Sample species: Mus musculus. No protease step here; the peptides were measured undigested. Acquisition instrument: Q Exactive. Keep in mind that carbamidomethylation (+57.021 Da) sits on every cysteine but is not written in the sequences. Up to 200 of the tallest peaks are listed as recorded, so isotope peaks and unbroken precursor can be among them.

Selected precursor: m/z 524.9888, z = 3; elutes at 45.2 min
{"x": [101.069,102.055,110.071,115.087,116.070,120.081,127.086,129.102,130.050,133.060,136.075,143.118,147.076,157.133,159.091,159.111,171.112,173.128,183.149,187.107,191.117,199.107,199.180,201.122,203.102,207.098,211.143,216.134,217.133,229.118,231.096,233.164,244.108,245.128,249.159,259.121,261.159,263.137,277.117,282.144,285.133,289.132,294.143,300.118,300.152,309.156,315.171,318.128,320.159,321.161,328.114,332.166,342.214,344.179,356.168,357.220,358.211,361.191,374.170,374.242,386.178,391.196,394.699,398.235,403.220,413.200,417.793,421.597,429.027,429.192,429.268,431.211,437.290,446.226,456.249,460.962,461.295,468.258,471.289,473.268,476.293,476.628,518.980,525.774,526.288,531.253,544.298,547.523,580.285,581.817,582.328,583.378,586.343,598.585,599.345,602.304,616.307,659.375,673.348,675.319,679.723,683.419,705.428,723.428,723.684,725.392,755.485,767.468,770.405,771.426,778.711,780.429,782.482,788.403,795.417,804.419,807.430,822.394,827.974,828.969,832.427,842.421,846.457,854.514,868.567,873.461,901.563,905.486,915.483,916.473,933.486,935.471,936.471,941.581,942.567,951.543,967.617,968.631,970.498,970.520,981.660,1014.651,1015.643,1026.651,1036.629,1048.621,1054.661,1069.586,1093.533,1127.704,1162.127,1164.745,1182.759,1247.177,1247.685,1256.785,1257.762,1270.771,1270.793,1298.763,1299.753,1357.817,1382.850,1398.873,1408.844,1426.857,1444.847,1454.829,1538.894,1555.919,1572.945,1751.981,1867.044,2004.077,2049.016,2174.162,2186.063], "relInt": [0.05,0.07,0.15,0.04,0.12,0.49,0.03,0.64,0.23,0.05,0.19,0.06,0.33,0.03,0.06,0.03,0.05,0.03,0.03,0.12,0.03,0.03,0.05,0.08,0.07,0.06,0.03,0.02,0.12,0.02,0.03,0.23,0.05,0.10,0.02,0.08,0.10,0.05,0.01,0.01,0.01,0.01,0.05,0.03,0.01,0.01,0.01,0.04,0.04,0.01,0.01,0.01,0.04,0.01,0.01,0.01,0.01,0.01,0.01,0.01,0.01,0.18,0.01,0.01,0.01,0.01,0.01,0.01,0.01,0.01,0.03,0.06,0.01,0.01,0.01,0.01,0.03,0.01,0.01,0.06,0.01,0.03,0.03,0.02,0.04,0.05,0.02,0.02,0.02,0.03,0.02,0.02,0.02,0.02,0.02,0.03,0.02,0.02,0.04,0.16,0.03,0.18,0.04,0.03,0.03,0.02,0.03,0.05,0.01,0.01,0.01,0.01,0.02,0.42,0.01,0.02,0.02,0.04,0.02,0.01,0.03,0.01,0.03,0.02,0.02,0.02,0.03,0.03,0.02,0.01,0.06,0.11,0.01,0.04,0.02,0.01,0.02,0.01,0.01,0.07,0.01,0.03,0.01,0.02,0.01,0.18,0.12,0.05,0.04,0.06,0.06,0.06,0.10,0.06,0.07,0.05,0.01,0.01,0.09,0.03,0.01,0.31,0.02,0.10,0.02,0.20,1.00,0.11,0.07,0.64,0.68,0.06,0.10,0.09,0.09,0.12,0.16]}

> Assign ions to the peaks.
y1 +Q at 147.076, y2 +F at 294.143, y3 +P at 391.196, y7 at 901.563, y8 +L at 1014.651, y10 +EL at 1256.785, y11 +T at 1357.817, y12 +S at 1444.847, b2 +KS at 216.134, b4 +TE at 446.226, b8 at 941.581, b8++ at 471.289, b10 +KL at 1182.759, b12 +PF at 1426.857, y1-NH3 at 130.050, y2-NH3 at 277.117, y3-NH3 at 374.170, b2-NH3 at 199.107, b3-NH3 at 300.152, b4-NH3 at 429.192, b7-H2O at 767.468, b10-H2O at 1164.745, b10-NH3++ at 583.378, b12-H2O at 1408.844, b12-NH3++ at 705.428, a12 at 1398.873, parent-H2O+++ at 518.980, parent at 1572.945, internal STE-H2O at 300.118, internal STE at 318.128, internal TEL at 344.179, internal LPF at 358.211, internal STEL at 431.211, immonium E at 102.055, immonium F at 120.081

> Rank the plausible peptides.
KSTELLIRKLPFQ, 0.99

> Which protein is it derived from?
Histone H3.3 (H3-3a, P84244), residues 57 to 69 (shared; other genes: 8).

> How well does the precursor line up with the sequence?
Calculated m/z: 524.9872; error: +3.0 ppm.

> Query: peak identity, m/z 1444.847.
The peak at m/z 1444.847 is assigned to y12, which represents the last 12 residues (STELLIRKLPFQ), charge 1+.

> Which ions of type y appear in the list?
y1, y2, y3, y7, y8, y10, y11 and y12.